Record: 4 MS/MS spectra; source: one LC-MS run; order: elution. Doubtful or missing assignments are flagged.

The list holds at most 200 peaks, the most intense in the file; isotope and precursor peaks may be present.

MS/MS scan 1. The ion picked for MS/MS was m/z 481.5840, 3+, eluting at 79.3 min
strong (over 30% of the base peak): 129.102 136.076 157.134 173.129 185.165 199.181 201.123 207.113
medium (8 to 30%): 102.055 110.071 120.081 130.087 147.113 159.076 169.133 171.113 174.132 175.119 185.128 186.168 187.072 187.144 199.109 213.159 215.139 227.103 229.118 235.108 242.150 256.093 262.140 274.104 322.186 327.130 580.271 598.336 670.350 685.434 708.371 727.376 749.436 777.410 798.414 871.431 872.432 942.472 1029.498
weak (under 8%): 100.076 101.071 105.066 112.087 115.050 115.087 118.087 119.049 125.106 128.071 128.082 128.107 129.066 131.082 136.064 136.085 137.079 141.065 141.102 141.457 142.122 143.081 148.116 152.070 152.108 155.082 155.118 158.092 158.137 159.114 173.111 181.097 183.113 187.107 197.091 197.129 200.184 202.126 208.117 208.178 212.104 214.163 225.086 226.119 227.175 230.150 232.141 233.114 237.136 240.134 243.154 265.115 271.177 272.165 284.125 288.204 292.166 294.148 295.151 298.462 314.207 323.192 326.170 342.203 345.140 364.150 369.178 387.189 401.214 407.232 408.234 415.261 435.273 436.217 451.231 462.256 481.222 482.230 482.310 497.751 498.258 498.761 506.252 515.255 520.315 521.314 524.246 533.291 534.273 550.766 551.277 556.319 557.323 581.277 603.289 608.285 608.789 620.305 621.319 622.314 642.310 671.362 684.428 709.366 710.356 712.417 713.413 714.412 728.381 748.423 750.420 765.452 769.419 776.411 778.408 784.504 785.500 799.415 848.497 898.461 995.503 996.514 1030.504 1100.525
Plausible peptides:
1. LLDASAYKEEFR with an M+1 precursor, probability 99%
Molecular formula: C65H100N16O21 | Calculated monoisotopic mass: 1440.7249 Da | Explained intensity: 29% | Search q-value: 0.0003
Annotated peaks: 136.076 imm. Y, 199.181 a2, 175.119 y1, 708.371 y5, 871.431 y6, 322.186 y2, 120.081 imm. F, 580.271 y4, 256.093 int(DAS-H2O), 102.055 imm. E, 942.472 y7, 274.104 int(DAS), 1029.498 y8, 872.432 y6 M+1, 227.175 b2, 200.184 a2 M+1, 608.285 y10 2+, 515.255 y8 2+, 342.203 b3, 451.231 y3, 550.766 y9 2+, 1030.504 y8 M+1, 226.119 y3 2+, 137.079 imm. Y M+1, 345.140 int(DASA), 1100.525 y9, 506.252 y8-H2O 2+, 608.789 y10 2+ M+1, 581.277 y4 M+1, 158.092 y1-NH3, 314.207 a3, 369.178 int(KEE-H2O), 387.189 int(KEE), 436.217 y6 2+, 323.192 y2 M+1, 112.087 imm. R-NH3

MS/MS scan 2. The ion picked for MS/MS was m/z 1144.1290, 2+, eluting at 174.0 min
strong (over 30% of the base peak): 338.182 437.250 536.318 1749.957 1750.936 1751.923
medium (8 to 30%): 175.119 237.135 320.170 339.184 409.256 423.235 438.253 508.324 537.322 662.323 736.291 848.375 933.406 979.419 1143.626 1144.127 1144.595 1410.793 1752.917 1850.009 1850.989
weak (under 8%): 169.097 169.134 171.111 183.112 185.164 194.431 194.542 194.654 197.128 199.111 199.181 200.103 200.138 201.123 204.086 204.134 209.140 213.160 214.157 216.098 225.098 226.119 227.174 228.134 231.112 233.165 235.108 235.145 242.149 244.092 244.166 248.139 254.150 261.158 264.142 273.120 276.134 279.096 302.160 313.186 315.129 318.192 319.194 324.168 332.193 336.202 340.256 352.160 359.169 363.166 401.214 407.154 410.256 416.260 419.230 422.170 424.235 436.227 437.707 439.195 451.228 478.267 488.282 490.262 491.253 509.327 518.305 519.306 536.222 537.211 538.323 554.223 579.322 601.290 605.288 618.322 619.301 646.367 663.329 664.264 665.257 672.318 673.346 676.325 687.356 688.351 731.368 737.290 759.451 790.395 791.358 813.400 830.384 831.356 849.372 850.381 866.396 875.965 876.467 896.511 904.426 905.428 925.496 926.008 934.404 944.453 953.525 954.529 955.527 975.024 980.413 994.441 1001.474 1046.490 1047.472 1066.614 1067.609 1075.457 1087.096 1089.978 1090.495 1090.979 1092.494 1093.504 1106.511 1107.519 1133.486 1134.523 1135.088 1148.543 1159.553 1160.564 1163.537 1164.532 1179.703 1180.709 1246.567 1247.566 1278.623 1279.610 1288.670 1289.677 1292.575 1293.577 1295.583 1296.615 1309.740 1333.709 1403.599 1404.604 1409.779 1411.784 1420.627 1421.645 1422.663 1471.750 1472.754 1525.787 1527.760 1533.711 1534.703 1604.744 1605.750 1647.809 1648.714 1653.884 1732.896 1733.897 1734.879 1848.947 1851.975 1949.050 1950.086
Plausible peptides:
1. ISHVVPQ(+0.98)DTELLGHLMVVAAR with an M+1 precursor, probability 90%
Molecular formula: C101H168N28O30S | Calculated monoisotopic mass: 2285.2202 Da | Explained intensity: 50% | Protein match: Histidine triad nucleotide binding protein 2 (HINT2, H0YUB3) | Position in protein: 97-117
Annotated peaks: 1750.936 y16, 437.250 b4, 536.318 b5, 338.182 b3, 438.253 b4 M+1, 1850.009 y17, 537.322 b5 M+1, 175.119 y1, 423.235 int(SHVV), 409.256 a4, 320.170 b3-H2O, 1410.793 y13 M+1, 508.324 a5, 339.184 b3 M+1, 237.135 int(HV), 227.174 int(LL), 324.168 int(SHV), 336.202 int(HVV), 953.525 y9, 875.965 y16 2+, 954.529 y9 M+1, 1090.495 b10-NH3, 199.181 int(LL-CO), 416.260 y4, 1949.050 y18, 518.305 b5-H2O, 1409.779 y13, 209.140 int(HV-CO), 687.356 b13-NH3 2+, 424.235 int(SHVV) M+1, 509.327 a5 M+1, 1733.897 y16-NH3, 876.467 y16 2+ M+1, 1180.709 y11 M+1, 410.256 a4 M+1, 1653.884 y15, 225.098 int(SH), 896.511 y8, 1067.609 y10 M+1, 1333.709 b12, 759.451 y7, 1066.614 y10, 1732.896 y16-H2O, 519.306 b5-H2O M+1, 1527.760 b14, 1179.703 y11, 925.496 y17 2+, 538.323 b5 M+2, 646.367 y6, 169.134 int(VP-CO), 242.149 int(VAA), 197.128 int(VP), 1135.088 precursor-NH3 2+, 183.112 b2-H2O, 171.111 int(LG), 975.024 y18 2+, 201.123 b2, 955.527 y9 M+2

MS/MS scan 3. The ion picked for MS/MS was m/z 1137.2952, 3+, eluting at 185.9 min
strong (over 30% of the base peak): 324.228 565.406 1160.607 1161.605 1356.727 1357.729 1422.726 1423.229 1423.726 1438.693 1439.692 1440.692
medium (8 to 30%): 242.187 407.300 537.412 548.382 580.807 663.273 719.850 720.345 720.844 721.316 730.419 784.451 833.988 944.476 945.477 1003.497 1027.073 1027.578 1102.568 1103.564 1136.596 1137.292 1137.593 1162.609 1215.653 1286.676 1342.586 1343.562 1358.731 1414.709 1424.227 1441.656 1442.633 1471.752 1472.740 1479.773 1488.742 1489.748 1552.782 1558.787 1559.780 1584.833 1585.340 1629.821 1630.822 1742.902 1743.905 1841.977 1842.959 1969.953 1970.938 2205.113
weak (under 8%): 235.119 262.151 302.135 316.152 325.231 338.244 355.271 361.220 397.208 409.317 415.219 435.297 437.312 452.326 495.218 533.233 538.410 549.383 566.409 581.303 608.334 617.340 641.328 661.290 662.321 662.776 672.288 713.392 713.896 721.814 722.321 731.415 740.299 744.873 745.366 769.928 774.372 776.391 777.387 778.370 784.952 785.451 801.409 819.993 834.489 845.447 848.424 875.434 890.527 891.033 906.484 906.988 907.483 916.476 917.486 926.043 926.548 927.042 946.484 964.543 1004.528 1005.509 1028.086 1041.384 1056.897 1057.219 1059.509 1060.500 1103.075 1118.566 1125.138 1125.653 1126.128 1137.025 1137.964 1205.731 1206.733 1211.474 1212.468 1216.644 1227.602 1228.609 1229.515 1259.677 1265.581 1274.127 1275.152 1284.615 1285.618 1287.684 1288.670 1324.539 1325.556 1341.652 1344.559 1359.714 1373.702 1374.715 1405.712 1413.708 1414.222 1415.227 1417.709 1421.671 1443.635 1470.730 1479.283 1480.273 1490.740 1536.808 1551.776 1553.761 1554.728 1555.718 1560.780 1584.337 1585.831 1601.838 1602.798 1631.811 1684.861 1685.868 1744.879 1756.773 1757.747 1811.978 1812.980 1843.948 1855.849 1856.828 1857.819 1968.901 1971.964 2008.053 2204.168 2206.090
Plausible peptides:
1. KLPLLPSLTNQPHQVLASDPVPFADLQQVSR with an M+1 precursor, probability 99%
Molecular formula: C154H250N42O45 | Calculated monoisotopic mass: 3407.8565 Da | Explained intensity: 53% | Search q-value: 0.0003 | Protein match: Ragulator complex protein LAMTOR1 (LAMTOR1, A0A674HB13) | Position in protein: 187-217
Annotated peaks: 1356.727 y12, 1160.607 y10, 1423.229 y26 2+ M+1, 324.228 int(LPL), 1357.729 y12 M+1, 1422.726 y26 2+, 1423.726 y26 2+ M+2, 1161.605 y10 M+1, 565.406 b5, 1558.787 y14, 1629.821 y15, 730.419 y6, 1102.568 y20 2+, 537.412 a5, 1742.902 y16, 1559.780 y14 M+1, 1630.822 y15 M+1, 1584.833 y29 2+ M+1, 1743.905 y16 M+1, 1358.731 y12 M+2, 1471.752 y13, 1585.340 y29 2+ M+2, 1027.578 b19 2+ M+1, 548.382 b5-NH3, 1027.073 b19 2+, 1841.977 y17, 833.988 b15 2+, 1479.773 y27 2+ M+1, 1424.227 y26 2+ M+3, 580.807 y10 2+, 784.451 b14 2+, 1162.609 y10 M+2, 242.187 b2, 325.231 int(LPL) M+1, 566.409 b5 M+1, 891.033 b16 2+ M+1, 1585.831 y29 2+ M+3, 1205.731 b11, 437.312 int(LPLL), 1028.086 b19 2+ M+2, 2204.168 y20, 834.489 b15 2+ M+1, 1584.337 y29 2+, 784.952 b14 2+ M+1, 641.328 int(PSLTNQ), 1560.780 y14 M+2, 926.043 b17 2+, 1125.138 b21 2+, 890.527 b16 2+, 845.447 y7, 1480.273 y27 2+ M+2, 538.410 a5 M+1, 452.326 b4, 1259.677 y11, 713.392 y6-NH3, 926.548 b17 2+ M+1, 262.151 y2, 916.476 y8, 1479.283 y27 2+, 1103.075 y20 2+ M+1, 917.486 y8 M+1, 435.297 b4-NH3, 361.220 y3, 549.383 b5-NH3 M+1, 927.042 b17 2+ M+2, 1206.733 b11 M+1, 785.451 b14 2+ M+2, 617.340 y5, 235.119 int(PH)

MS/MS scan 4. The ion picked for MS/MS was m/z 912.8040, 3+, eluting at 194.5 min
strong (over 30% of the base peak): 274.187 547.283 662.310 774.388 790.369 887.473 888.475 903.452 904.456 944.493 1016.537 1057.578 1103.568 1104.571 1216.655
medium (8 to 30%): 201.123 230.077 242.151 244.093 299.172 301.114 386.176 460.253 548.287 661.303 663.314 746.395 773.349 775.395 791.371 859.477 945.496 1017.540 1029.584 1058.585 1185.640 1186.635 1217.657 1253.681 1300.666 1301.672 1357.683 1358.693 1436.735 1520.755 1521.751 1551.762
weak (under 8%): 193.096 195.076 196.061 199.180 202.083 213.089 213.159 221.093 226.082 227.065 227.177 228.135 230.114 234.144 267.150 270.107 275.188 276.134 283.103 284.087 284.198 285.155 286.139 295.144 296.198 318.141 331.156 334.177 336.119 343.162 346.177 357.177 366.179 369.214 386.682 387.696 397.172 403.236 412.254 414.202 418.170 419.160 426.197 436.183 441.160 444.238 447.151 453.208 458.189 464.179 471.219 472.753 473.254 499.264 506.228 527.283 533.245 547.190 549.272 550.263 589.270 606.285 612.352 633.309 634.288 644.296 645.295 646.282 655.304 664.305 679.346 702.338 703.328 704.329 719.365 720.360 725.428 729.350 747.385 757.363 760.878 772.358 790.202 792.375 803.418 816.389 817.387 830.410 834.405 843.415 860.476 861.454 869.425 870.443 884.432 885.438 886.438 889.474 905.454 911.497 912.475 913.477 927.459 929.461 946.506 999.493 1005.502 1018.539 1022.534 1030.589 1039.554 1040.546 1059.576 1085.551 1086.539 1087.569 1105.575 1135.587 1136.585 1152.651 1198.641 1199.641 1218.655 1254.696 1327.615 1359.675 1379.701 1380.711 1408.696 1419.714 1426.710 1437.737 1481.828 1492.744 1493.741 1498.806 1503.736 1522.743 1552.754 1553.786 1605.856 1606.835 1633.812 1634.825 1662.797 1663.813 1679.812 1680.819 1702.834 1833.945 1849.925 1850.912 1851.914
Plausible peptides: no reliable match

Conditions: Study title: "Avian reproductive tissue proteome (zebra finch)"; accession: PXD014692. The biological material was derived from Taeniopygia guttata. The study characterises the germline-restricted chromosome (GRC) of the zebra finch and tests whether GRC-linked gene paralogs are translated. Testes from seven males and ovaries from two females were analysed by gel-fractionated shotgun proteomics, searching for peptides specific to GRC-linked versus autosomal paralogs. Gonads dounced in RIPA buffer, 150 µg protein run on NuPAGE gel, 4 molecular-weight fractions per sample, in-gel trypsin digestion, StageTip desalting; EASY-nLC 1200 C18 215-min gradient, Q Exactive HF Top20 DDA, MaxQuant LFQ. Proteins were cut into peptides with trypsin. Fragmentation by HCD.